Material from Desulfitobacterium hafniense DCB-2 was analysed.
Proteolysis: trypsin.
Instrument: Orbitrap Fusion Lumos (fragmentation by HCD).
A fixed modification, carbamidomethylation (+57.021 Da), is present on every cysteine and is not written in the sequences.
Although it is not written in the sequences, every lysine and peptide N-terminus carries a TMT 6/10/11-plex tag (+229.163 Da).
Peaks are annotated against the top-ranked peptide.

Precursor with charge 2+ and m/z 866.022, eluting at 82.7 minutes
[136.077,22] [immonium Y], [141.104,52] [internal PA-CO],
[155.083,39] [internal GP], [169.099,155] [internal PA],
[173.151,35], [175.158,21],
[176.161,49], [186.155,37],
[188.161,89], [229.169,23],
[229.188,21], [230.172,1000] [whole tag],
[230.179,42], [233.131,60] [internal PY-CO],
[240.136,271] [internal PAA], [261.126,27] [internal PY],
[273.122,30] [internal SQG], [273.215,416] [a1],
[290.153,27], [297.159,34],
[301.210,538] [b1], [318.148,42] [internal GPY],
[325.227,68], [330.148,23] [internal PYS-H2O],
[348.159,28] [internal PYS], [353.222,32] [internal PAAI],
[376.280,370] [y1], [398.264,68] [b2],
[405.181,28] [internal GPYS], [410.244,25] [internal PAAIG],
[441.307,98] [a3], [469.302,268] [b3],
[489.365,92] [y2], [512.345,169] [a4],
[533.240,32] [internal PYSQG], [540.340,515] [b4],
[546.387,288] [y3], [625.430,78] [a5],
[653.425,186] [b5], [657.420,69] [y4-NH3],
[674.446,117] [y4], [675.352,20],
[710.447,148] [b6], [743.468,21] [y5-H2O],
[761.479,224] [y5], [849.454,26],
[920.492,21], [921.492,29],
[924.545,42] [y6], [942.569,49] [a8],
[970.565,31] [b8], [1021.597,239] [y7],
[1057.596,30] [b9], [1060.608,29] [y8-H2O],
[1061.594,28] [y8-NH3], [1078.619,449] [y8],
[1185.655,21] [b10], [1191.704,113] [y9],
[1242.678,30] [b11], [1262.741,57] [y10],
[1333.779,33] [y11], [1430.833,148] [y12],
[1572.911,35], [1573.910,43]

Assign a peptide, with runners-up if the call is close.
APAAIGPYSQGIK
Confidence: very high, 99%

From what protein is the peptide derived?
Endoribonuclease L-PSP (Dhaf_1323, B8G261), residues 11 to 23.

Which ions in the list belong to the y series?
y1, y2, y3, y4, y5, y6, y7, y8, y9, y10, y11 and y12.

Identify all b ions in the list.
b1, b2, b3, b4, b5, b6, b8, b9, b10 and b11.